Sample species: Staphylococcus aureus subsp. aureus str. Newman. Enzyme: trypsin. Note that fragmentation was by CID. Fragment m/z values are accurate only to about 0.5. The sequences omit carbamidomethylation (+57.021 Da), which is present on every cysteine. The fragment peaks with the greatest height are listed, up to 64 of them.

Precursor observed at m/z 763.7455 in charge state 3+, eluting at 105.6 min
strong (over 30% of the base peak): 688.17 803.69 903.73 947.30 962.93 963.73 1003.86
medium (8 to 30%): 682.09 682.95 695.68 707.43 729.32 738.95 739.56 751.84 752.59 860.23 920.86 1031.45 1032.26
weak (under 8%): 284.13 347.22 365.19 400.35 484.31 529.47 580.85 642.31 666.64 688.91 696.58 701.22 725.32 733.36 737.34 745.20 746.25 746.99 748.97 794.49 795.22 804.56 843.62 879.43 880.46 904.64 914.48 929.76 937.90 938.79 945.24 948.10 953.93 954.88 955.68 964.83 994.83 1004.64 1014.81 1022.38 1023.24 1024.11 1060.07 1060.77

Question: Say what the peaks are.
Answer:
| m/z | ion |
|---|---|
| 947.30 | y16^2+ |
| 688.17 | y5 |
| 1003.86 | y17^2+ |
| 803.69 | y13^2+ |
| 903.73 | y15^2+ |
| 860.23 | y14^2+ |
| 707.43 | y18^3+ |
| 738.95 | y12^2+ |
| 695.68 | y11^2+ |
| 284.13 | b3 |
| 1060.07 | y18^2+ |
| 484.31 | b5 |

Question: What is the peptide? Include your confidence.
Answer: {"GLLLSSIESNDPVLYFEHKK": "very strong, 99%"}

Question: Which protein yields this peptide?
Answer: Pyruvate dehydrogenase E1 component subunit beta (NWMN_1422, A0A0H3KGN6), residues 156 to 175.